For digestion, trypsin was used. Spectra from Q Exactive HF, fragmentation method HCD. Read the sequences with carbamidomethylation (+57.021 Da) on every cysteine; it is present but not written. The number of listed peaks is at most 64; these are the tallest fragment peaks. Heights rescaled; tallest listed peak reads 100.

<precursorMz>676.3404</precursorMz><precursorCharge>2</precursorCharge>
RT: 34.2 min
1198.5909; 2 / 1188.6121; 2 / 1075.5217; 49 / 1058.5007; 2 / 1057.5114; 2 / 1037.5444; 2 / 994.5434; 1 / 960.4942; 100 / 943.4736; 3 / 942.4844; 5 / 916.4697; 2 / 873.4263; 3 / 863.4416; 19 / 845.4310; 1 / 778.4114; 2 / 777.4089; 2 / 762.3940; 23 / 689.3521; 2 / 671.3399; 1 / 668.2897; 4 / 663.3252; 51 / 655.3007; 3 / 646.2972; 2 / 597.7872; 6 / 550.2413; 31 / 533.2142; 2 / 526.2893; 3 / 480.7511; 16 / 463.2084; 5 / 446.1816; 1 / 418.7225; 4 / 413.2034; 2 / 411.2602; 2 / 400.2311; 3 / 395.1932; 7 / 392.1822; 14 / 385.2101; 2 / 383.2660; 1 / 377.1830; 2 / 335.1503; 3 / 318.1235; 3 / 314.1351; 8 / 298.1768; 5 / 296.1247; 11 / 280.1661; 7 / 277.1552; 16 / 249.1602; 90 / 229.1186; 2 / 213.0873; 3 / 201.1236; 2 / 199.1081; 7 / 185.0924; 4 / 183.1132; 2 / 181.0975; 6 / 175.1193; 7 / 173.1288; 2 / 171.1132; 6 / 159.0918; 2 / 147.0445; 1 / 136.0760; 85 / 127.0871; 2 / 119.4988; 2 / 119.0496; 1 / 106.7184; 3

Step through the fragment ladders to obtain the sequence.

The 2+ precursor at m/z 676.3404 corresponds to a neutral mass of 1350.666 Da.

y ladder from the C-terminus, baseline water + proton = 19.018:
y1 175.1193: +156.1015 = R
y2 335.1503: +160.0310 = C(+57.02)
y3 463.2084: +128.0581 = Q
y4 550.2413: +87.0329 = S
y5 663.3252: +113.0839 = L/I
y6 762.3940: +99.0688 = V
y7 863.4416: +101.0476 = T
y8 960.4942: +97.0526 = P
y9 1075.5217: +115.0275 = D
y10 1188.6121: +113.0904 = L/I
Taking the last y ion from MH+ leaves 163.06 = Y

b ions read from the N-terminal end; the starting point is a proton (1.007):
b2 277.1552: +276.1479 = possibly L/I + Y (order not shown)
b3 392.1822: +115.0270 = D
b 689.3521: +297.1699 = a gap that this step does not resolve

The match is the peptide YIDPTVLSQCR. Its calculated mass is 1350.660 Da. The mass differences alone cannot distinguish L from I.

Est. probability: 99%
Annotated peaks:
Y immonium 136.08
int PT-28 171.11
int TV-28 173.13
y(1) 175.12
int PT-18 181.10
int TV-18 183.11
int DP-28 185.09
int PT 199.11
int TV 201.12
int DP 213.09
int ID 229.12
a(2) 249.16
b(2) 277.16
int PTV-18 280.17
int DPT-18 296.12
int PTV 298.18
int DPT 314.14
y(2)-17 318.12
y(2) 335.15
b(3) 392.18
int PTVL 411.26
int DPTV 413.20
y(3)-17 446.18
y(3) 463.21
y(8)(2+) 480.75
y(4)-17 533.21
y(4) 550.24
y(5)-17 646.30
y(5) 663.33
b(6)-18 671.34
b(6) 689.35
y(6) 762.39
y(7)-18 845.43
y(7) 863.44
y(8)-18 942.48
y(8)-17 943.47
y(8) 960.49
y(9)-18 1057.51
y(9)-17 1058.50
y(9) 1075.52
y(10) 1188.61